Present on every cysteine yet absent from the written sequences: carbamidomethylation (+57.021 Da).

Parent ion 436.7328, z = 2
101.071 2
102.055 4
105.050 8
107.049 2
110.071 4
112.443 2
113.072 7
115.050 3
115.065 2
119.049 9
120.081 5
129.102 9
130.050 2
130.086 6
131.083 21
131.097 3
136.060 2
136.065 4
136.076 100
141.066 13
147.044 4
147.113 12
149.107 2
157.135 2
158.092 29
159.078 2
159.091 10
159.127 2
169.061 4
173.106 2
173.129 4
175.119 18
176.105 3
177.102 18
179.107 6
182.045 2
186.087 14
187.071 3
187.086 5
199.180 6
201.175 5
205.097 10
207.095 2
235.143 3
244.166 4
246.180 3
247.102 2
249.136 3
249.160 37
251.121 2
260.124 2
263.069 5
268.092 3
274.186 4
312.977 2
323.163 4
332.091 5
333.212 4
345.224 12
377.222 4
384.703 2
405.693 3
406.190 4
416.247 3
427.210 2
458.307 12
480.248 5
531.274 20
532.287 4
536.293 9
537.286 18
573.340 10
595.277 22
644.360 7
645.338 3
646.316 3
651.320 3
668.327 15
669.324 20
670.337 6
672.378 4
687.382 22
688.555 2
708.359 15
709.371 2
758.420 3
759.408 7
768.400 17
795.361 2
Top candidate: NANDLAVR (confidence 0.99)
Mods: none
Molecular formula: C35H61N13O13
Precursor error: -0.2 ppm
Explained intensity: 18%
Cleavages seen: 7 of 7
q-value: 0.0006
Protein: Rubredoxin-like domain-containing protein (LOC112273566, A0A2K1IUI3)
Taxon: Physcomitrium patens
Measured neutral mass: 871.451 Da
What each peak is:
  158.09 a2
  169.06 b2-NH3
  175.12 y1
  186.09 b2
  274.19 y2
  345.22 y3
  458.31 y4
  573.34 y5
  687.38 y6
  758.42 y7

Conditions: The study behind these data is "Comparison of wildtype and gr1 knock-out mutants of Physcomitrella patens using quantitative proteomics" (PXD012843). The sample material stems from Physcomitrium patens. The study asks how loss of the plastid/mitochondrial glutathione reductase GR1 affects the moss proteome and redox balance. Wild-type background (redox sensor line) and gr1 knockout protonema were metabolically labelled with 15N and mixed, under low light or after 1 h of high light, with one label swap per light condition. Sample conditions: material: protonema; treatment: low light; mixed genotypes: wild type background (plastid roGFP2 sensor line) and gr1 knockout. Digestion enzyme: trypsin. Mass spectrometer: Q Exactive. Fragmentation method: HCD.